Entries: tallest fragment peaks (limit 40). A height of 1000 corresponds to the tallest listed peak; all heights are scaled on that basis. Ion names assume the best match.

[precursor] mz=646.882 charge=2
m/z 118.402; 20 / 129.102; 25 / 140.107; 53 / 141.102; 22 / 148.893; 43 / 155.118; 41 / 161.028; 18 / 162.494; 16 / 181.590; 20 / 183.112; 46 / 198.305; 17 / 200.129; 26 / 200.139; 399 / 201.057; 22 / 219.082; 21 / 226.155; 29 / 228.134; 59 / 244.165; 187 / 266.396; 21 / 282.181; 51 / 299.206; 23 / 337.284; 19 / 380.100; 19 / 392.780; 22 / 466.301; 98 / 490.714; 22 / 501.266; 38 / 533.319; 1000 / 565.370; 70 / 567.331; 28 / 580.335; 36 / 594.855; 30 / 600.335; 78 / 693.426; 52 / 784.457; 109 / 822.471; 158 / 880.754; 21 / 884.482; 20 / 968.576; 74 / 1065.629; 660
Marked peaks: 244.165 y(2) | 501.266 y(4) | 600.335 y(5) | 784.457 y(6) | 968.576 y(7) | 1065.629 y(8) | 533.319 y(8)(2+) | 228.134 b(2) | 693.426 b(5) | 129.102 y(1)-H2O | 226.155 y(2)-H2O | 200.139 a(2) | 282.181 internal-PK[Propionyl] | 466.301 internal-PK[Propionyl]K[Propionyl] | 565.370 internal-PK[Propionyl]K[Propionyl]V | 822.471 internal-PK[Propionyl]K[Propionyl]VQE
Call: NLPK[Propionyl]K[Propionyl]VQEPK (strong)
Modified residues: propionylation on K4 and propionylation on K5
Elemental formula: C59H101N15O17
Share of listed intensity explained: 83%
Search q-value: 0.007
From protein: 50S ribosomal protein L3 (rpl3p, A0A060HGI5)
Protein positions: 316-325

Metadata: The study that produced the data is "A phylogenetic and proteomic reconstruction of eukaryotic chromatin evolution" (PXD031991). Sample details: organism: Acanthamoeba castellanii; extract: acid-extracted histones. The enzyme used for digestion was trypsin. Mass spectrometer: Orbitrap Fusion Lumos. Fragmentation method: HCD.